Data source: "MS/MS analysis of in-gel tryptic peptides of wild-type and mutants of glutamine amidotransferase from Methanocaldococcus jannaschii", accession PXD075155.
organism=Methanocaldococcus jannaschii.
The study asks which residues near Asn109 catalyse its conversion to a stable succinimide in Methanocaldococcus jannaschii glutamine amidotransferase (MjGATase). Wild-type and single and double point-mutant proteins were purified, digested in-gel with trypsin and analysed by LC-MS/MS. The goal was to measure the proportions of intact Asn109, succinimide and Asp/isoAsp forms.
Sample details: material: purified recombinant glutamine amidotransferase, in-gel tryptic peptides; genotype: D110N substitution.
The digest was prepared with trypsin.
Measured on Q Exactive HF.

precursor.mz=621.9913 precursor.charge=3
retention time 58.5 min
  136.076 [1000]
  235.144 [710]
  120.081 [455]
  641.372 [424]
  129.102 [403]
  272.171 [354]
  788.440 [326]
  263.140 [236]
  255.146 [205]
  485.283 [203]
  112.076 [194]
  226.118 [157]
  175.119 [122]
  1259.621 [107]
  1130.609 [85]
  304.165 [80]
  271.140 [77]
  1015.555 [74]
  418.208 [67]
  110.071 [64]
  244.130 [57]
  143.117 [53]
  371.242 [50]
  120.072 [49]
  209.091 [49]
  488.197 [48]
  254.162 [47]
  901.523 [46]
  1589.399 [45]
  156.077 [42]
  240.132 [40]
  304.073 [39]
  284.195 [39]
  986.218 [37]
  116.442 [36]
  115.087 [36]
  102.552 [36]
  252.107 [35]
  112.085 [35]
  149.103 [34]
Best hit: VYVDKENDLFK[Formyl]NVPR (good, 90%)
Monoisotopic mass: 1862.9527 Da
Precursor mass error: -0.3 ppm
Matched intensity: 74%
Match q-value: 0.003
Species: Methanocaldococcus jannaschii
Measured neutral mass: 1862.952 Da
Stretches of unproven order: V1-Y2, V3-K5, E6-D8
Interpreted peaks:
  136.076 [1000] immonium Y
  235.144 [710] a2
  120.081 [455] immonium F
  641.372 [424] y5
  129.102 [403] none
  272.171 [354] y2
  788.440 [326] y6
  263.140 [236] b2
  255.146 [205] y2-NH3
  485.283 [203] y4
  112.076 [194] none
  226.118 [157] none
  175.119 [122] y1
  1259.621 [107] y10
  1130.609 [85] none
  304.165 [80] int FK[Formyl]
  271.140 [77] int K[Formyl]N
  1015.555 [74] none
  418.208 [67] int FK[Formyl]N
  110.071 [64] none
  244.130 [57] int DK
  143.117 [53] none
  371.242 [50] y3
  120.072 [49] none
  209.091 [49] none
  488.197 [48] none
  254.162 [47] y2-H2O
  901.523 [46] y7
  1589.399 [45] none
  156.077 [42] none
  240.132 [40] none
  304.073 [39] none
  284.195 [39] none
  986.218 [37] none
  116.442 [36] none
  115.087 [36] none
  102.552 [36] none
  252.107 [35] none
  112.085 [35] none
  149.103 [34] none